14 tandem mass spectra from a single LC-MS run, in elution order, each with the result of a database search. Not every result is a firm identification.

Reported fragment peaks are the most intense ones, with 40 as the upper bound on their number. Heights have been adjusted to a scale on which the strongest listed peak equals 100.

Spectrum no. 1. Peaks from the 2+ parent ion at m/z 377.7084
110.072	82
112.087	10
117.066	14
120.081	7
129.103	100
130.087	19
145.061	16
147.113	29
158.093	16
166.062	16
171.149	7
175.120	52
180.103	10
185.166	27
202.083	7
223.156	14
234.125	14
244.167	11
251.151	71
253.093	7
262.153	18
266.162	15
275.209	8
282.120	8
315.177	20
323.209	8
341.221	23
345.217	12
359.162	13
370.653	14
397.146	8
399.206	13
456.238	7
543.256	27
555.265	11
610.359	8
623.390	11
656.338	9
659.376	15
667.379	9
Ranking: {"SGSTFKK": "90%"}
Monoisotopic mass: 753.4021 Da
Bond coverage: 4 of 6
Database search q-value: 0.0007
Fragment annotation: {"147.113": "y1 +K", "275.209": "y2 +K", "610.359": "y5 +STF", "667.379": "y6 +G", "145.061": "b2 +SG", "129.103": "y1-H2O", "130.087": "y1-NH3", "117.066": "a2", "120.081": "imm(F)"}

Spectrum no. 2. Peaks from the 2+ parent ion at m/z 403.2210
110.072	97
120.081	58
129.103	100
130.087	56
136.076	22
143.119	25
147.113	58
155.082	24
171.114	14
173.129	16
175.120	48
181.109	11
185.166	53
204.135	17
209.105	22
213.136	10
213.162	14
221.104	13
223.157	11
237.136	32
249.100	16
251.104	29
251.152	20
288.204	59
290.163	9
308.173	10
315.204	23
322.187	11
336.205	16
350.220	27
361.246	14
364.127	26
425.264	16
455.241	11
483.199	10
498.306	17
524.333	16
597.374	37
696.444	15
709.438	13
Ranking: {"HAVFFGK": "98%"}
Monoisotopic mass: 804.4283 Da
Bond coverage: 5 of 6
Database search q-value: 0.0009
Fragment annotation: {"147.113": "y1 +K", "204.135": "y2 +G", "209.105": "b2 +HA", "308.173": "b3 +V", "455.241": "b4 +F", "129.103": "y1-H2O", "130.087": "y1-NH3", "290.163": "b3-H2O", "181.109": "a2", "110.072": "imm(H)", "120.081": "imm(F)"}

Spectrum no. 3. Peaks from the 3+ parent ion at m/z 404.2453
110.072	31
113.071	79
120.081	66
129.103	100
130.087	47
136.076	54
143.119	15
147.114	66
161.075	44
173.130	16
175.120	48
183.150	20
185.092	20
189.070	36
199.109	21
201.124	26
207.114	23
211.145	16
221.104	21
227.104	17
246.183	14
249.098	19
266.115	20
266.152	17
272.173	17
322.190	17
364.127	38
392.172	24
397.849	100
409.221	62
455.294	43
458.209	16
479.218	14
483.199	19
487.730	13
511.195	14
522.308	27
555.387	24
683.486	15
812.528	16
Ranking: {"GMLPEKPIVVK": "99%"}
Monoisotopic mass: 1209.7155 Da
Bond coverage: 8 of 10
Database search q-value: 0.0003
Fragment annotation: {"147.114": "y1 +K", "246.183": "y2 +V", "173.130": "y3 2+ +V", "555.387": "y5 +PI", "683.486": "y6 +K", "812.528": "y7 +E", "455.294": "y8 2+ +P", "189.070": "b2 +GM", "129.103": "y1-H2O", "130.087": "y1-NH3", "161.075": "a2"}

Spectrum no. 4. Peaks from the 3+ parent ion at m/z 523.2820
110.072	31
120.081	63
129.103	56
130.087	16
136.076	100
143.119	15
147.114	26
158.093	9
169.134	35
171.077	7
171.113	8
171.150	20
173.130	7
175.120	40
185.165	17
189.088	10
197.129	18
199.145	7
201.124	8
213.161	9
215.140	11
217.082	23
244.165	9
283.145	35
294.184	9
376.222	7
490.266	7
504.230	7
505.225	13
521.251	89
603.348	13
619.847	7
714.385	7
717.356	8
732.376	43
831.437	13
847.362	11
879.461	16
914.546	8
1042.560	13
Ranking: {"TDIPVAEGSHVTITK": "90%"}
Monoisotopic mass: 1566.8253 Da
Bond coverage: 4 of 14
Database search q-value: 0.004
Fragment annotation: {"147.114": "y1 +K", "1042.560": "y10", "619.847": "y12 2+ +PV", "217.082": "b2 +TD", "129.103": "y1-H2O", "130.087": "y1-NH3", "189.088": "a2", "110.072": "imm(H)"}

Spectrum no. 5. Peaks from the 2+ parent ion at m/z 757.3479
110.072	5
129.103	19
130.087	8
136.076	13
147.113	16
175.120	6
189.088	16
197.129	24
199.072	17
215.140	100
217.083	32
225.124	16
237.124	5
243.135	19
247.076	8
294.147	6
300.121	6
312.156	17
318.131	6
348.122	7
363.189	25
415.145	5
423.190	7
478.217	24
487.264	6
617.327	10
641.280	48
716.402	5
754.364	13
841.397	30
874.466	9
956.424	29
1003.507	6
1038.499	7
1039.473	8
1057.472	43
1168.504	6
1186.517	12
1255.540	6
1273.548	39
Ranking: {"MDTYESAVGEANVK": "90%"}
Monoisotopic mass: 1512.6766 Da
Bond coverage: 7 of 13
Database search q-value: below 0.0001
Fragment annotation: {"147.113": "y1 +K", "617.327": "y6", "716.402": "y7 +V", "874.466": "y9 +SA", "1003.507": "y10 +E", "247.076": "b2 +MD", "348.122": "b3 +T", "129.103": "y1-H2O", "130.087": "y1-NH3", "136.076": "imm(Y)"}

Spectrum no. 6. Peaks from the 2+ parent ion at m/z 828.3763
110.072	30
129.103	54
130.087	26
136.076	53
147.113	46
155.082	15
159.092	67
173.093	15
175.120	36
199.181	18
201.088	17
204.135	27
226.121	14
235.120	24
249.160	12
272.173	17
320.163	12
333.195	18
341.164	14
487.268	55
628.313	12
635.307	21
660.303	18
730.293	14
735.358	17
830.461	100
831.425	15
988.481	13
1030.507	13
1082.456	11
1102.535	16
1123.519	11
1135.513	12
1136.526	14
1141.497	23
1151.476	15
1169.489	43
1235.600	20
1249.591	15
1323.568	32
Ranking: {"AEADFRDNYSPGWK": "90%"}
Monoisotopic mass: 1654.7376 Da
Bond coverage: 6 of 13
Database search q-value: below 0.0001
Fragment annotation: {"147.113": "y1 +K", "333.195": "y2 +W", "487.268": "y4 +PG", "635.307": "y10 2+", "201.088": "b2 +AE", "1082.456": "b9", "1169.489": "b10 +S", "1323.568": "b12 +PG", "129.103": "y1-H2O", "130.087": "y1-NH3", "1151.476": "b10-H2O", "173.093": "a2", "1141.497": "a10", "155.082": "int. PG", "341.164": "int. PGW", "136.076": "imm(Y)", "159.092": "imm(W)"}

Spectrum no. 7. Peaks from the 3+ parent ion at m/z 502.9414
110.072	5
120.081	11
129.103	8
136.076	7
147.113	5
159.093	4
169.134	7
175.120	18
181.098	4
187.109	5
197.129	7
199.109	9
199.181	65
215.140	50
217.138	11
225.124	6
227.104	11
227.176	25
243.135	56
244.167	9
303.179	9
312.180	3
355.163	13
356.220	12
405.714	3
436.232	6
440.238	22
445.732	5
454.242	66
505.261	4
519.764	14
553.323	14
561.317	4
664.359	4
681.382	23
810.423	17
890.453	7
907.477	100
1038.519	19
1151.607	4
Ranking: {"ILEIMPEQIHQR": "99%"}
Monoisotopic mass: 1505.8024 Da
Bond coverage: 10 of 11
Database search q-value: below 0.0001
Fragment annotation: {"175.120": "y1 +R", "303.179": "y2 +Q", "440.238": "y3 +H", "553.323": "y4 +I", "681.382": "y5 +Q", "810.423": "y6 +E", "405.714": "y6 2+", "907.477": "y7 +P", "454.242": "y7 2+", "1038.519": "y8 +M", "519.764": "y8 2+", "1151.607": "y9 +I", "227.176": "b2 +IL", "356.220": "b3 +E", "664.359": "y5-NH3", "890.453": "y7-NH3", "445.732": "y7-NH3 2+", "199.181": "a2", "199.109": "int. PE-CO", "215.140": "int. LE-CO", "225.124": "int. LE-H2O", "227.104": "int. PE", "243.135": "int. LE", "355.163": "int. PEQ", "110.072": "imm(H)"}

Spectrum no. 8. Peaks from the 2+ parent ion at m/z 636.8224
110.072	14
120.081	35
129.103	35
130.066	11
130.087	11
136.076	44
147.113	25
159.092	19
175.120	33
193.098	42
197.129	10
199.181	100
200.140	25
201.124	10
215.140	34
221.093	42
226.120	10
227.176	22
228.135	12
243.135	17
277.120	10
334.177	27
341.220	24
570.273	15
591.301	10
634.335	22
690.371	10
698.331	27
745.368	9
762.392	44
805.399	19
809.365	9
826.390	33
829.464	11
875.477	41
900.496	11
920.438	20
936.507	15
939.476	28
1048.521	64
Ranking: {"GYILQQTM(+15.99)FR": "99%"}
Monoisotopic mass: 1271.6332 Da
Bond coverage: 6 of 9
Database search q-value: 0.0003
Fragment annotation: {"175.120": "y1 +R", "570.273": "y4 +TM(+15.99)F", "698.331": "y5 +Q", "826.390": "y6 +Q", "939.476": "y7 +L", "221.093": "b2 +GY", "334.177": "b3 +I", "634.335": "y5-CH4SO", "762.392": "y6-CH4SO", "809.365": "y6-NH3", "875.477": "y7-CH4SO", "193.098": "a2", "120.081": "imm(F)", "136.076": "imm(Y)"}

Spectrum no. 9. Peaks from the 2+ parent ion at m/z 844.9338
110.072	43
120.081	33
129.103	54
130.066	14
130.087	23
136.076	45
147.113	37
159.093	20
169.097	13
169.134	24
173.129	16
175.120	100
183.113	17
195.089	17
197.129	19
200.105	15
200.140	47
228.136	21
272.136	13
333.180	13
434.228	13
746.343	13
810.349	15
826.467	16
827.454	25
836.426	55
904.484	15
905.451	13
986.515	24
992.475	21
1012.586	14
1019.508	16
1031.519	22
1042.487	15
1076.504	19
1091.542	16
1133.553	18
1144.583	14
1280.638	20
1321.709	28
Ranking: {"RDEFEQISAPVLER": "90%"}
Monoisotopic mass: 1687.8529 Da
Bond coverage: 4 of 13
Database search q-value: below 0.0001
Fragment annotation: {"175.120": "y1 +R", "1012.586": "y9", "272.136": "b2 +RD", "1076.504": "b9", "836.426": "parent-NH3 2+", "120.081": "imm(F)"}

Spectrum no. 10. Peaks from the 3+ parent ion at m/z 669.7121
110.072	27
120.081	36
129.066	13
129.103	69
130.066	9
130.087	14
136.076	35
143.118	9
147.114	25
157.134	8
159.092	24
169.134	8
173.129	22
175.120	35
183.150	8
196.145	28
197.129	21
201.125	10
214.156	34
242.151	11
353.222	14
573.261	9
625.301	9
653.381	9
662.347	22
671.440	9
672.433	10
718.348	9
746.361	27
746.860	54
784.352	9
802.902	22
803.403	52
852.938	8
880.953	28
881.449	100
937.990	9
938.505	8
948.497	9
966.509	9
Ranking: {"IAARPGSPESLQQLVEIAK": "60%", "something else": "40%"}
Fragment annotation: {"147.114": "y1 +K", "672.433": "y6", "653.381": "b7", "966.509": "b10 +PES", "129.103": "y1-H2O", "130.087": "y1-NH3", "201.125": "y2-NH3", "938.505": "y18-H2O 2+", "948.497": "b10-H2O", "157.134": "a2"}

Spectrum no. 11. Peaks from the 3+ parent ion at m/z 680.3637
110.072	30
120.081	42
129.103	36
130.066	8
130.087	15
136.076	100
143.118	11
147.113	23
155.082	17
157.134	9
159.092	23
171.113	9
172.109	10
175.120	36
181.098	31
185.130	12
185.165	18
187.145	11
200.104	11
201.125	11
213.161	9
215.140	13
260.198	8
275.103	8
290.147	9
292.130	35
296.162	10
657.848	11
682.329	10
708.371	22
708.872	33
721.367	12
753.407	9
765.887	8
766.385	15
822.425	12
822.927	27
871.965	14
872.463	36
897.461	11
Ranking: {"QAIALTPGNYIEAHNWLK": "90%"}
Monoisotopic mass: 2038.0636 Da
Bond coverage: 5 of 17
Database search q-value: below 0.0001
Fragment annotation: {"147.113": "y1 +K", "260.198": "y2 +L", "897.461": "y7", "721.367": "y12 2+", "200.104": "b2 +QA", "129.103": "y1-H2O", "130.087": "y1-NH3", "296.162": "b3-NH3", "172.109": "a2", "110.072": "imm(H)", "136.076": "imm(Y)", "159.092": "imm(W)"}

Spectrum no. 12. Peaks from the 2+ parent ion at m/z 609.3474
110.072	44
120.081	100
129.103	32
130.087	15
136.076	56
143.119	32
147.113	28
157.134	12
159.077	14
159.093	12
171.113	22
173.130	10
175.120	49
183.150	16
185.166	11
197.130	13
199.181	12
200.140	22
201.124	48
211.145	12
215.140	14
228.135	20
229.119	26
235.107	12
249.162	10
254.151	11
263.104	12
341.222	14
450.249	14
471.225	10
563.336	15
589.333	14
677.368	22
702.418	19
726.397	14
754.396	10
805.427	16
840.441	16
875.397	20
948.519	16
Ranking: {"GLVGLNFLQEK": "90%"}
Monoisotopic mass: 1216.6816 Da
Bond coverage: 3 of 10
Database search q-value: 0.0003
Fragment annotation: {"147.113": "y1 +K", "948.519": "y8", "171.113": "b2 +GL", "129.103": "y1-H2O", "130.087": "y1-NH3", "143.119": "a2", "120.081": "imm(F)"}

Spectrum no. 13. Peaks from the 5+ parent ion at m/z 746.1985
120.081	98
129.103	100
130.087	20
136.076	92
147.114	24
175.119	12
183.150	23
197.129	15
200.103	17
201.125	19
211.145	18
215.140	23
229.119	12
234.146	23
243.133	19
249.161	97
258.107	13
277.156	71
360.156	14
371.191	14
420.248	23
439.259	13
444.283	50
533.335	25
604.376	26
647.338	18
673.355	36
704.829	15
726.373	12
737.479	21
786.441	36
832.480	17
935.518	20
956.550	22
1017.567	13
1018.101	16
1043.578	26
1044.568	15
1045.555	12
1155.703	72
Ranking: {"IYIEQFEPDVSKHDMDAQIALKPLIDLALSVSK": "90%"}
Monoisotopic mass: 3725.9590 Da
Bond coverage: 10 of 32
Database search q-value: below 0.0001
Fragment annotation: {"147.114": "y1 +K", "234.146": "y2 +S", "420.248": "y4 +SV", "533.335": "y5 +L", "604.376": "y6 +A", "832.480": "y8 +DL", "1155.703": "y11 +PLI", "935.518": "y26 3+", "277.156": "b2 +IY", "647.338": "b5 +IEQ", "129.103": "y1-H2O", "130.087": "y1-NH3", "249.161": "a2", "183.150": "int. PL-CO", "200.103": "int. AQ", "201.125": "int. LS", "211.145": "int. PL", "215.140": "int. IE-CO", "229.119": "int. ID", "243.133": "int. IE", "439.259": "int. PLID", "120.081": "imm(F)", "136.076": "imm(Y)"}

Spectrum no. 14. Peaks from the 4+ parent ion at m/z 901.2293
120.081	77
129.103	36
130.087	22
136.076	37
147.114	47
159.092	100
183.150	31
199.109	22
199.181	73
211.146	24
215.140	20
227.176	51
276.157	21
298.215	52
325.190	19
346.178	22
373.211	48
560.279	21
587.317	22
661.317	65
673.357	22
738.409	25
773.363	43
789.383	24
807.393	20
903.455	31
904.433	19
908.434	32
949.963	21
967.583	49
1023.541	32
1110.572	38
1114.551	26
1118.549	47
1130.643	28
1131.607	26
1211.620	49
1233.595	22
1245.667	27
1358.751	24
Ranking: {"LIALMSAIVLEEHPGTTIVTDSVTSDGLTTFIEK": "90%"}
Monoisotopic mass: 3600.8848 Da
Bond coverage: 8 of 33
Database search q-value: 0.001
Fragment annotation: {"147.114": "y1 +K", "276.157": "y2 +E", "738.409": "y6", "1023.541": "y9 +DGL", "1110.572": "y10 +S", "1211.620": "y11 +T", "227.176": "b2 +LI", "298.215": "b3 +A", "129.103": "y1-H2O", "130.087": "y1-NH3", "199.181": "a2", "373.211": "int. GTTI", "120.081": "imm(F)"}

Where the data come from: Cleaved with trypsin. The peptide ions were fragmented by HCD.